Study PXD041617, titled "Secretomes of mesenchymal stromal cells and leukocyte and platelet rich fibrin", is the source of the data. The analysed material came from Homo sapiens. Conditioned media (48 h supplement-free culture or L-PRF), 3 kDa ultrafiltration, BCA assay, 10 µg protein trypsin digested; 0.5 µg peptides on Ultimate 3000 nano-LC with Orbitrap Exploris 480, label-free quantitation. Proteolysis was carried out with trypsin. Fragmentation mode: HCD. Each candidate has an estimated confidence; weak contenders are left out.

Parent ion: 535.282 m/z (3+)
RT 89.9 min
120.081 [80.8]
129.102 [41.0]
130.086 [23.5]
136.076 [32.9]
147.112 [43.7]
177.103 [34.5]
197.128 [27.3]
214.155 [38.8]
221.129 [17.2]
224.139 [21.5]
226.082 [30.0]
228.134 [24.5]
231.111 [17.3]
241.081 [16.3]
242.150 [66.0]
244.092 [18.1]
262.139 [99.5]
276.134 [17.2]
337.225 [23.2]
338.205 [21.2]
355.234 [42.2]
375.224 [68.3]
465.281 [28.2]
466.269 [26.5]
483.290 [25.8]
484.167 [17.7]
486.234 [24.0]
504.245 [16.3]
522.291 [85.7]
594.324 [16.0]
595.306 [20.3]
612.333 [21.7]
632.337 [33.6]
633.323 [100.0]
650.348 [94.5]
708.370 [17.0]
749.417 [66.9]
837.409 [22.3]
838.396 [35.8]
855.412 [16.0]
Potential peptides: {"QLLQENEVQFLDK": "99%"}
Modifications: none
Calculated mass: 1602.8253 Da
Share of listed intensity explained: 87%
Cleavages seen: 10 of 12
From protein: Fibrinogen-like protein 1 (FGL1, Q08830)
Protein's organism: Homo sapiens
Stretches of unproven order: Q1-L2, N6-E7
Peak identities:
147.112,y1
262.139,y2
375.224,y3
522.291,y4
650.348,y5
749.417,y6
242.150,b2
355.234,b3
483.290,b4
612.333,b5
855.412,b7
129.102,y1-18
130.086,y1-17
632.337,y5-18
633.323,y5-17
224.139,b2-18
337.225,b3-18
338.205,b3-17
465.281,b4-18
466.269,b4-17
594.324,b5-18
595.306,b5-17
708.370,b6-18
837.409,b7-18
838.396,b7-17
214.155,a2
226.082,internal EN-18
228.134,internal VQ
244.092,internal EN
276.134,internal QF
504.245,internal EVQF
120.081,immonium F